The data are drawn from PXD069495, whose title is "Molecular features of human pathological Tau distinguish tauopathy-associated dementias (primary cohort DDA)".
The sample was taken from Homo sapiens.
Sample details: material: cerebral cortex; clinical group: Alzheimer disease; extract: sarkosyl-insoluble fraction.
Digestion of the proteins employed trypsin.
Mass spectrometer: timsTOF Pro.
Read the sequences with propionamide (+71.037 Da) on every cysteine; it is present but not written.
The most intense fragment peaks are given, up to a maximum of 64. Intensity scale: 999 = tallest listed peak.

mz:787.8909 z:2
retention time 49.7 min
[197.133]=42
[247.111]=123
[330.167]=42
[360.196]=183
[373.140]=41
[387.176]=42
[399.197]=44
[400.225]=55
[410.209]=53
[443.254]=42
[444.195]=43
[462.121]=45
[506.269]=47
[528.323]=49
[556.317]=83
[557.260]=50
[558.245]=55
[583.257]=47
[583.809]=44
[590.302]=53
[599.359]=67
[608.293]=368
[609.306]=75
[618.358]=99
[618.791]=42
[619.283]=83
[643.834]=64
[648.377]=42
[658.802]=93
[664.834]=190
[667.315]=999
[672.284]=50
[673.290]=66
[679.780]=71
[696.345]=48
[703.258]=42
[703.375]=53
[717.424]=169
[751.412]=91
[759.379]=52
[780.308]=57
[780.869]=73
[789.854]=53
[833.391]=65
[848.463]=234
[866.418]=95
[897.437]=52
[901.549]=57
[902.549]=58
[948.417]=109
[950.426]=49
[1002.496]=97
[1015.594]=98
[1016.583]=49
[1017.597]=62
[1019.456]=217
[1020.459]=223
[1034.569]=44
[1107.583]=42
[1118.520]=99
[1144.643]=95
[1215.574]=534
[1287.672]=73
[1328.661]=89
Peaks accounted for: y10 = 1215.574, y10 2+ = 608.293, y8 13C = 1020.459, y8 = 1019.456, y11 2+ = 664.834, b3 = 360.196, b2 = 247.111, y7 = 948.417, y9 = 1118.520, y11 = 1328.661, b5 = 556.317, y6 = 833.391, y4 = 590.302, a5 = 528.323
ID: VM(+15.99)LPVADQDQCIR, 99%
Modified residues: oxidation on M2 | Molecular formula: C65H111N19O22S2 | Calculated mass: 1573.7592 Da | Precursor mass error: +5.1 ppm | Matched intensity: 36% | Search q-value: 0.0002 | Protein: Haptoglobin (HP, P00738) | Protein's organism: Homo sapiens | Neutral mass: 1573.767 Da | Specificity: one end was not made by the enzyme | Stretches of unproven order: V1-M2, Q8-D9, Q10-R13